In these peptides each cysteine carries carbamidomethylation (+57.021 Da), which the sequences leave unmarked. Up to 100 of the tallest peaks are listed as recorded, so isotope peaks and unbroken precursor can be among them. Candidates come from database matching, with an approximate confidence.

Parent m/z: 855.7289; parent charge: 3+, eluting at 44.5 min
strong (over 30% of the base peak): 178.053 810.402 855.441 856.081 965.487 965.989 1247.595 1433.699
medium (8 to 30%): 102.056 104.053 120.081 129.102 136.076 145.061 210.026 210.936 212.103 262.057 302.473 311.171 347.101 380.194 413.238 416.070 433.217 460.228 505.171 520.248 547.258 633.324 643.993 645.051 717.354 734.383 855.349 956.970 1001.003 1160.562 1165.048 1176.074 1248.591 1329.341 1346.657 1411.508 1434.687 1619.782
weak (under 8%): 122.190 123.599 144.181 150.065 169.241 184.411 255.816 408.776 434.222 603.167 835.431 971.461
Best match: MSGECAPNVSVSVSTSHTTISGGGSR
Probability correct: 90%
Lower-ranked matches: none
Elemental formula: C101H169N33O41S2
Calculated mass: 2564.1595 Da
Matched intensity: 51%
Cleavages seen: 12 of 25
Source protein: Keratin, type II cytoskeletal 1 (KRT1, P04264)
Location: 493-518
Measured neutral mass: 2564.165 Da
Ion assignments: Imm-E at 102.056, Imm-M at 104.053, int(SG) at 145.061, int(PN) at 212.103, int(PNV) at 311.171, int(GEC) at 347.101, y5 at 433.217, y6 at 520.248, y7 at 633.324, y15(2+) at 717.354, y8 at 734.383, y17(2+) at 810.402, y9 at 835.431, y20-17(2+) at 956.970, y20(2+) at 965.487, y20(2+) M+1 at 965.989, y21(2+) at 1001.003, y12 at 1160.562, y24-18(2+) at 1165.048, y13 at 1247.595, y13 M+1 at 1248.591, y14 at 1346.657, y15 at 1433.699, y17 at 1619.782

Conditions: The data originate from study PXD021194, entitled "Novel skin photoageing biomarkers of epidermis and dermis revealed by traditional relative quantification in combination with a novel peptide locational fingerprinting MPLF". The material is from Homo sapiens. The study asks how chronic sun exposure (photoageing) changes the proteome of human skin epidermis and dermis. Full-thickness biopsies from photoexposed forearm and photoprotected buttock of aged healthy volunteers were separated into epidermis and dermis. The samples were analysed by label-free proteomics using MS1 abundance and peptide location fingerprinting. Sample conditions: material: skin epidermis. Digestion of the proteins employed trypsin. The spectra come from Q Exactive, and fragmentation was by HCD.